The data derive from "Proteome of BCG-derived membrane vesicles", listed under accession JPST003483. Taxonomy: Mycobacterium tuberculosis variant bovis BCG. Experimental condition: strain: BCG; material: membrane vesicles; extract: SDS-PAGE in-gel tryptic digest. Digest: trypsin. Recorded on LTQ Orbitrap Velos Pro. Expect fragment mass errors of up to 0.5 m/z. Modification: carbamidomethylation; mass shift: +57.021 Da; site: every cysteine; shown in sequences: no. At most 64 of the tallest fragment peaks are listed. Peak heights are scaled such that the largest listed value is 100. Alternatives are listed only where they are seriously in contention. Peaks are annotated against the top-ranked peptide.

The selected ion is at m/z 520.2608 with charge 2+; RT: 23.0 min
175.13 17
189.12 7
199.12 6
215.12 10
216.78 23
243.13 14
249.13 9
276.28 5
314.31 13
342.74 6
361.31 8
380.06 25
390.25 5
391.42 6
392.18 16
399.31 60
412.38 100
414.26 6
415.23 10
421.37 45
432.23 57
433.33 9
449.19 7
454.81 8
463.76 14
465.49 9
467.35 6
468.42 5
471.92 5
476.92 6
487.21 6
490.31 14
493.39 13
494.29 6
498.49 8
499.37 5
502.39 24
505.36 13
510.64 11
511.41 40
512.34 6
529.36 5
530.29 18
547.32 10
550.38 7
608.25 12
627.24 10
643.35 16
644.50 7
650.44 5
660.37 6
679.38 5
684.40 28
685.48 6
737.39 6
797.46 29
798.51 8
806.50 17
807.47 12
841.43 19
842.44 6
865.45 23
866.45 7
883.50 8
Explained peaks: 175.13 (y1); 189.12 (a2); 199.12 (b2-H2O); 380.06 (b3); 412.38 (y6 2+); 414.26 (y3-H2O); 415.23 (y3-NH3); 432.23 (y3); 433.33 (y3 iso1); 476.92 (y7 2+); 511.41 (prec-H2O 2+); 529.36 (y4-H2O); 530.29 (y4-NH3); 547.32 (y4); 608.25 (b5); 643.35 (y5-NH3); 644.50 (y5-NH3 iso1); 660.37 (y5); 865.45 (b7); 866.45 (b7 iso1)
Top candidate: SEYIDTRR, probability 99%
Molecular formula: C43H70N14O16
Calculated monoisotopic mass: 1038.5094 Da
Precursor error: -2.3 ppm
Matched intensity: 41%
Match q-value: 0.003
Source protein: UPF0603 protein Rv2345 (Rv2345, P9WFJ5)
Observed mass: 1038.507 Da
Termini: one end was not made by the enzyme
Order taken from the database: T6-R7